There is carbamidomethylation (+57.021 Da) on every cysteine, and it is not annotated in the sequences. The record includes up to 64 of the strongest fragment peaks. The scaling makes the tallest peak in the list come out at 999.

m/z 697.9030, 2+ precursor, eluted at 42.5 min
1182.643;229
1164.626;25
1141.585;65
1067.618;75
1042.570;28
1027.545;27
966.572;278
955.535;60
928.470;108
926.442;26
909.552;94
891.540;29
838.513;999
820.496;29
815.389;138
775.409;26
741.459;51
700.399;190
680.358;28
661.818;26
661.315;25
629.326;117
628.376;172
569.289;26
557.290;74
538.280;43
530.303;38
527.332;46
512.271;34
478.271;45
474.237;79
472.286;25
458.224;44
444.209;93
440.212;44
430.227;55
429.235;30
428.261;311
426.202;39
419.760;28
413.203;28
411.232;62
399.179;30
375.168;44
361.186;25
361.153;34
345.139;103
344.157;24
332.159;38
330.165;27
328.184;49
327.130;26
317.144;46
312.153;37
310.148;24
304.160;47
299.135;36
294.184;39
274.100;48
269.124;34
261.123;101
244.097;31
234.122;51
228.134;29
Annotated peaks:
ion	m/z
y4	428.261
y5 +V	527.332
y6 +T	628.376
y7 +I	741.459
y8 +P	838.513
y8++	419.760
y9 +A	909.552
y10 +G	966.572
y11 +T	1067.618
y12 +N[Deamidated]	1182.643
b3 +VLN[Deamidated]	328.184
b4 +T	429.235
b6 +GA	557.290
y8-H2O	820.496
y9-H2O	891.540
y12-H2O	1164.626
internal-N[Deamidated]TG	274.100
internal-LN[Deamidated]T-H2O	312.153
internal-LN[Deamidated]T	330.165
internal-N[Deamidated]TGA	345.139
Call: VLN[Deamidated]TGAPITVPVGR [99%]
Molecular formula: C62H107N17O19; Calculated mass: 1393.7929 Da; Precursor error: -1.1 ppm; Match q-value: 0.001; Neutral mass: 1393.791 Da

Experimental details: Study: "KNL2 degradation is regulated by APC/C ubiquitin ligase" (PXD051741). This sample is of Arabidopsis thaliana origin. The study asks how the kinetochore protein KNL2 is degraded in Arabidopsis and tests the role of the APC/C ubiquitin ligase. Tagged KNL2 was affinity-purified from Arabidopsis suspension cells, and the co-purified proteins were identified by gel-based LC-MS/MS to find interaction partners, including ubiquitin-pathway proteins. Recorded for this sample: extract: IgG bead affinity purification, in-gel tryptic digest. Peptides were generated by digestion with trypsin. Note that the instrument was maXis.